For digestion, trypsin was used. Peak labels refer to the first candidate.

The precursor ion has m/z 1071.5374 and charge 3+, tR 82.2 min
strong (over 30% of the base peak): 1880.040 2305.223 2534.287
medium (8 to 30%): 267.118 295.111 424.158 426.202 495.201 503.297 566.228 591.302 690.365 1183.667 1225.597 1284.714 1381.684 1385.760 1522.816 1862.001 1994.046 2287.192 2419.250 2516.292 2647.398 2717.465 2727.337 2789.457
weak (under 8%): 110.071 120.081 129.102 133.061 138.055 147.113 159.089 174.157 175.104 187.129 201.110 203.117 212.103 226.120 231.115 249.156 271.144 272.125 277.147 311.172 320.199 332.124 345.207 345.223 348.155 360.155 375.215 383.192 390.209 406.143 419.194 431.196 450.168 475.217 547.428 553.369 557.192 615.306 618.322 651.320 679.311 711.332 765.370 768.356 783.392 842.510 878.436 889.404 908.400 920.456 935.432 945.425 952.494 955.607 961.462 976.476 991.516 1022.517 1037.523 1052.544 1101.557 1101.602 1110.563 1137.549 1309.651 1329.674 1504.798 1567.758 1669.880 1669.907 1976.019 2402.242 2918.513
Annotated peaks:
y3	390.209
y4	503.297
y5	618.322
y10	1183.667
y11	1284.714
y12	1385.760
y13	1522.816
y14	1669.880
y16	1880.040
y20	2305.223
y22	2534.287
y23	2647.398
y25	2789.457
y26	2918.513
b2	295.111
b3	424.158
b5	566.228
b6	679.311
y13-H2O	1504.798
y16-H2O	1862.001
y20-H2O	2287.192
y21-H2O	2402.242
y22-H2O	2516.292
b2-CH4SO	231.115
b3-CH4SO	360.155
b3-H2O	406.143
b4-CH4SO	431.196
a2	267.118
a6	651.320
internal PN	212.103
internal EAA	272.125
internal PNV	311.172
internal FEA	348.155
internal FEAA	419.194
internal DPNV	426.202
immonium H	110.071
immonium F	120.081
Ranking:
1. M[Oxidation]FEAALNDPNVDPLFHTTIEPLLDITNR (high)
Modifications: oxidation on M1
Chemical formula: C143H222N36O46S
Theoretical neutral mass: 3211.5860 Da
Backbone bonds with an ion: 14 of 27
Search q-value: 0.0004